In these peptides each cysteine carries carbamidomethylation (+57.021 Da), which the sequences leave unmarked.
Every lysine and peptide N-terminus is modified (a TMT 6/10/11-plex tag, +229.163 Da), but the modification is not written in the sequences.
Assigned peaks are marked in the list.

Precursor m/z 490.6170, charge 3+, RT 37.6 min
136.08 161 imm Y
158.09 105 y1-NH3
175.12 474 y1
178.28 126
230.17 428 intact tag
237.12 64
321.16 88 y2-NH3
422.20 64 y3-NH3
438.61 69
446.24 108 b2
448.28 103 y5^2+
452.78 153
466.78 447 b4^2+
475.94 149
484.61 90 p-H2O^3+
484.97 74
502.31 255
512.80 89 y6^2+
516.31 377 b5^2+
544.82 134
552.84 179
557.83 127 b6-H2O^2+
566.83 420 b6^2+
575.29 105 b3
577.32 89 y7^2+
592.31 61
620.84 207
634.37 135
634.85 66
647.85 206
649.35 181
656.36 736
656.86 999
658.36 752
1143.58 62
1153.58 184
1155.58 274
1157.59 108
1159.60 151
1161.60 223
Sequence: SEEKVTYR
Probability correct: 99%
Elemental formula: C59[13C]8H110N14[15N]2O20 | Theoretical neutral mass: 1468.8291 Da | Error: +0.0 ppm | Cleavages seen: 7 of 7 | Order not fixed by the main ion series: none

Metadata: Species listed for the study: Canis lupus familiaris and Angiostrongylus vasorum. Sample details: material: plasma (citrate); health: healthy; tmt channels: Angiostrongylus vasorum ESP-treated and PBS control, 5 dogs each; extract: post-polymer N-terminal peptides (TAILS). Proteolysis was carried out with trypsin. Spectra from Orbitrap Fusion Lumos, fragmentation method HCD.